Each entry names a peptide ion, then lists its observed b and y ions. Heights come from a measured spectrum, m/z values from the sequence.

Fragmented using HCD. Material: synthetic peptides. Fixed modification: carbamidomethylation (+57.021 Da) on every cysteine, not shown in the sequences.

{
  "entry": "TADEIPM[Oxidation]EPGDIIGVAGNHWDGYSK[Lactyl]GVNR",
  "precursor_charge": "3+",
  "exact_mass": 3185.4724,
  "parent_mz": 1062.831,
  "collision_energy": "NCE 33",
  "ions": [[173.092,27,"b2"],[175.119,54,"y1"],[288.119,62,"b3"],[289.162,13,"y2"],[417.162,100,"b4"],[445.252,29,"y4"],[530.246,16,"b5"],[866.414,18,"y15 2+"],[894.924,30,"y16 2+"],[951.466,14,"y17 2+"],[952.485,77,"y8"],[1008.008,18,"y18 2+"],[1067.512,30,"y9"],[1142.559,86,"y21 2+"],[1207.080,36,"y22 2+"],[1253.591,52,"y10"],[1329.124,56,"y24 2+"],[1385.666,15,"y25 2+"],[1390.650,15,"y11"],[1561.714,29,"y13"],[1632.751,31,"y14"],[1788.841,31,"y16"]]
}

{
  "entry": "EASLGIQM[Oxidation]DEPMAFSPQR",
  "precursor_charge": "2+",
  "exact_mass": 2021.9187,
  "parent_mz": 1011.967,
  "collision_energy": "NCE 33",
  "ions": [[175.119,11,"y1"],[201.087,4,"b2"],[288.119,100,"b3"],[401.203,56,"b4"],[1622.730,23,"y14"],[1735.814,6,"y15"]]
}

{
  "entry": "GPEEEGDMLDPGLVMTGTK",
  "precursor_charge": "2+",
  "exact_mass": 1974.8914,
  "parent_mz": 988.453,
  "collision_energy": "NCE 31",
  "ions": [[147.113,11,"y1"],[155.081,44,"b2"],[248.160,2,"y2"],[284.124,33,"b3"],[305.182,12,"y3"],[406.230,25,"y4"],[413.167,13,"b4"],[537.270,32,"y5"],[542.209,11,"b5"],[599.231,2,"b6"],[636.339,14,"y6"],[714.258,6,"b7"],[749.423,3,"y7"],[806.444,4,"y8"],[845.298,5,"b8"],[903.497,100,"y9"],[911.416,1,"y17 2+"],[958.382,2,"b9"],[1018.524,14,"y10"],[1073.409,6,"b10"],[1131.608,12,"y11"],[1227.483,1,"b12"],[1262.648,5,"y12"],[1340.568,2,"b13"],[1377.675,2,"y13"],[1434.697,12,"y14"],[1439.636,2,"b14"],[1563.739,4,"y15"],[1692.782,1,"y16"]]
}

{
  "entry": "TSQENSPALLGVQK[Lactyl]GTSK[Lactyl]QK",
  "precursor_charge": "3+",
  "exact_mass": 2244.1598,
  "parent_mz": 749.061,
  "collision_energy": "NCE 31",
  "ions": [[138.089,1,"y2 2+"],[147.113,49,"y1"],[189.087,4,"b2"],[275.171,11,"y2"],[317.146,12,"b3"],[446.188,15,"b4"],[460.756,6,"y7 2+"],[475.287,17,"y3"],[524.785,6,"y8 2+"],[562.320,24,"y4"],[602.830,3,"y10 2+"],[647.263,20,"b6"],[659.372,3,"y11 2+"],[663.367,22,"y5"],[715.914,1,"y12 2+"],[720.389,100,"y6"],[751.433,1,"y13 2+"],[791.907,2,"b15 2+"],[799.959,2,"y14 2+"],[815.353,16,"b8"],[920.505,36,"y7"],[928.437,16,"b9"],[965.018,2,"y17 2+"],[1041.521,12,"b10"],[1048.563,21,"y8"],[1072.563,1,"y19 2+"],[1098.543,13,"b11"],[1147.632,1,"y9"],[1204.653,21,"y10"],[1317.737,1,"y11"],[1325.670,13,"b13"],[1525.786,2,"b14"]]
}

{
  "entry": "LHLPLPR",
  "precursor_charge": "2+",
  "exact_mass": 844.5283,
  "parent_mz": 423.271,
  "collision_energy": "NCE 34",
  "ions": [[175.119,25,"y1"],[251.150,87,"b2"],[272.172,12,"y2"],[364.234,20,"b3"],[385.256,3,"y3"],[482.309,100,"y4"],[595.393,50,"y5"],[732.452,3,"y6"]]
}

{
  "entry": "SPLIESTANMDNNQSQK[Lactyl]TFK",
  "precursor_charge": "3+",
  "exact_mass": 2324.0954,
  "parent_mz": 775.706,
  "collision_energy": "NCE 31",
  "ions": [[147.113,71,"y1"],[185.092,31,"b2"],[294.181,48,"y2"],[298.176,60,"b3"],[395.229,47,"y3"],[411.260,23,"b4"],[540.303,43,"b5"],[595.345,41,"y4"],[627.335,2,"b6"],[723.404,14,"y5"],[799.420,10,"b8"],[810.436,100,"y6"],[893.407,3,"y15 2+"],[913.463,14,"b9"],[938.494,29,"y7"],[1044.503,10,"b10"],[1052.537,26,"y8"],[1090.002,2,"b19 2+"],[1159.530,2,"b11"],[1166.580,12,"y9"],[1281.607,9,"y10"],[1526.690,6,"y12"],[1730.765,5,"b16"]]
}

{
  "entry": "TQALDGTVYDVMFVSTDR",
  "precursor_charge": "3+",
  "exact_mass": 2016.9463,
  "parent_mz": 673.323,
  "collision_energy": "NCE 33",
  "ions": [[175.119,60,"y1"],[230.114,24,"b2"],[290.146,13,"y2"],[301.151,20,"b3"],[391.194,14,"y3"],[414.235,49,"b4"],[478.226,62,"y4"],[529.262,11,"b5"],[577.294,55,"y5"],[687.331,11,"b7"],[724.362,100,"y6"],[786.399,16,"b8"],[855.403,71,"y7"],[954.471,17,"y8"],[1064.490,18,"b10"],[1069.498,23,"y9"],[1232.562,14,"y10"]]
}

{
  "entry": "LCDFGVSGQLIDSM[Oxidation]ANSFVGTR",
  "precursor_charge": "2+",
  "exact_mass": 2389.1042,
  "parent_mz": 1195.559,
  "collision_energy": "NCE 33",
  "ions": [[175.119,41,"y1"],[276.167,9,"y2"],[333.188,100,"y3"],[432.257,37,"y4"],[579.325,33,"y5"],[593.239,8,"b5"],[666.357,36,"y6"],[780.400,32,"y7"],[851.437,61,"y8"],[998.472,16,"y9"],[1085.504,41,"y10"],[1200.531,77,"y11"],[1313.615,61,"y12"],[1426.699,25,"y13"],[1611.780,21,"y15"],[1698.812,42,"y16"]]
}

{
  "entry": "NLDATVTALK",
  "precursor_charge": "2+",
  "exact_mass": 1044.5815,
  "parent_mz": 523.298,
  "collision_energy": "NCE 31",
  "ions": [[147.113,100,"y1"],[228.134,39,"b2"],[260.197,13,"y2"],[331.234,2,"y3"],[343.161,23,"b3"],[414.198,11,"b4"],[432.282,11,"y4"],[515.246,13,"b5"],[531.350,7,"y5"],[632.398,16,"y6"],[703.435,13,"y7"],[818.462,76,"y8"],[931.546,3,"y9"]]
}